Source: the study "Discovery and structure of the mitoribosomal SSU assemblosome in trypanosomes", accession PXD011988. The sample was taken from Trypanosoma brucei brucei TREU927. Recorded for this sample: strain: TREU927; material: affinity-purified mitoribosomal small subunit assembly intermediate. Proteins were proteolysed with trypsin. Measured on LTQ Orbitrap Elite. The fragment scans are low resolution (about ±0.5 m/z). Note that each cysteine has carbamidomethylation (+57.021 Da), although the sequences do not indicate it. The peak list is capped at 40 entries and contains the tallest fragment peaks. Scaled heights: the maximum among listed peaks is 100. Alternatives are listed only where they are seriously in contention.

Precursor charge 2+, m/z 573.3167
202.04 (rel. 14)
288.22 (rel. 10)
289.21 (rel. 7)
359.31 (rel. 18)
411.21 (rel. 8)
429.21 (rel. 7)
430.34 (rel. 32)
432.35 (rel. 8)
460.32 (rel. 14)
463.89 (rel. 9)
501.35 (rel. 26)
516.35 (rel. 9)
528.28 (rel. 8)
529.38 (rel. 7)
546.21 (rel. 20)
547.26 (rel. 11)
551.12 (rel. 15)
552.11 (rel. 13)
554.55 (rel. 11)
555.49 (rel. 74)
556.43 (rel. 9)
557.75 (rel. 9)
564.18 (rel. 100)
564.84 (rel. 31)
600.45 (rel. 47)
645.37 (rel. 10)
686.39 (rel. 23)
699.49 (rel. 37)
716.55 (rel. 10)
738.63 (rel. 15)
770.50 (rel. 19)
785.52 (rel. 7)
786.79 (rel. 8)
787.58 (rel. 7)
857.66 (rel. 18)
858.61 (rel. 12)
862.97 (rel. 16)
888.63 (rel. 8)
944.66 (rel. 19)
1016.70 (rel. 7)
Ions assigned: y2+ +IR at 288.22, y3+ +A at 359.31, y4+ +A at 430.34, y5+ +A at 501.35, y6+ +V at 600.45, y7+ +V at 699.49, y8+ +A at 770.50, y9+ +S at 857.66, y10+ +S at 944.66, y11++ +S at 516.35, b2+ +NS at 202.04, b3+ +S at 289.21, b6+ +SAV at 546.21, b7+ +V at 645.37, b8+ +A at 716.55, y10-H2O++ at 463.89, b5-H2O+ at 429.21, b6-H2O+ at 528.28, prec-H2O++ at 564.18, y9+ isotope at 858.61
Candidate sequences:
- NSSSAVVAAAIR (firm)
PTMs: none | Molecular formula: C47H84N16O17 | Intensity explained: 59% | Bonds covered: 10 of 11 | Taxon: Trypanosoma brucei | Precursor neutral mass: 1144.619 Da | Residues the ladder does not order: I11-R12